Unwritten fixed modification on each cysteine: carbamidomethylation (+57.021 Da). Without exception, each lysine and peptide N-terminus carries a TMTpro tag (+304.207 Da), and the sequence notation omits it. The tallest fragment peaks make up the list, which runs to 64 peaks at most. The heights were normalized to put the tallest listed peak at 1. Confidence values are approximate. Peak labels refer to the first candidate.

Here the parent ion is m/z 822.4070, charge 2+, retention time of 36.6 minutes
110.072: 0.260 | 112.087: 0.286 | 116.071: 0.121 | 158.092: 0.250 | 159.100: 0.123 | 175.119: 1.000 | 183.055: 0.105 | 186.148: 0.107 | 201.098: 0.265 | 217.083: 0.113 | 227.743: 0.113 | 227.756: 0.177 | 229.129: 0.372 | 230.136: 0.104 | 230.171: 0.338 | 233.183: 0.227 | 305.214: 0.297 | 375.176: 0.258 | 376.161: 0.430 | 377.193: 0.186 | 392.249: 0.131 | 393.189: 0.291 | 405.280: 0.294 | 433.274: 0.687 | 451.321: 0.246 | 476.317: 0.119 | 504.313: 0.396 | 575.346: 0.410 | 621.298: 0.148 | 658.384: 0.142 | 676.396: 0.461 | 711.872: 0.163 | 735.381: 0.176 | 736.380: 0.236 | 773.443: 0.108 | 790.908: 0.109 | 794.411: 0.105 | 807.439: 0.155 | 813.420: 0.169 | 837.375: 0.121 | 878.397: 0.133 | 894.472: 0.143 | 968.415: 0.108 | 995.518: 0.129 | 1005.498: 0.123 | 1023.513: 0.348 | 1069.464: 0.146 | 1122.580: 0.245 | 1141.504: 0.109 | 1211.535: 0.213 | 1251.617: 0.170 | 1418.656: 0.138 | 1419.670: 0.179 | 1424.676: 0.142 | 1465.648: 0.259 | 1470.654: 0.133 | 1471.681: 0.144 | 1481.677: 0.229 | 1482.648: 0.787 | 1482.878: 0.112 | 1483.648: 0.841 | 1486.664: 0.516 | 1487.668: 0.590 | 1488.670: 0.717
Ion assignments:
* 112.087 = imm R-NH3
* 158.092 = y1-NH3
* 175.119 = y1
* 305.214 = cleaved tag
* 375.176 = y2-H2O
* 376.161 = y2-NH3
* 393.189 = y2
* 405.280 = a1
* 433.274 = b1
* 476.317 = a2
* 504.313 = b2
* 575.346 = b3
* 621.298 = y4
* 658.384 = b4-H2O
* 676.396 = b4
* 807.439 = b5
* 837.375 = y6
* 894.472 = b6
* 968.415 = y7
* 995.518 = a7
* 1005.498 = b7-H2O
* 1023.513 = b7
* 1069.464 = y8
* 1122.580 = b8
* 1211.535 = y10
* 1251.617 = b9
Candidate: QAATMSEVEW[+31.9898]R
ID confidence: high
Close rivals: -
Modified residues: dioxidation on W10
Share of listed intensity explained: 45%
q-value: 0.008
Protein: Signal recognition particle subunit SRP68 (SRP68, Q9UHB9)
Protein positions: 289-299
Taxon: Homo sapiens
Measured neutral mass: 1642.799 Da

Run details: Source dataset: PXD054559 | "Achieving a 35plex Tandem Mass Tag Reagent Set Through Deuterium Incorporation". Species of origin: Homo sapiens. Sample details: material: cells. Proteolysis was carried out with trypsin. Fragmentation was carried out by HCD.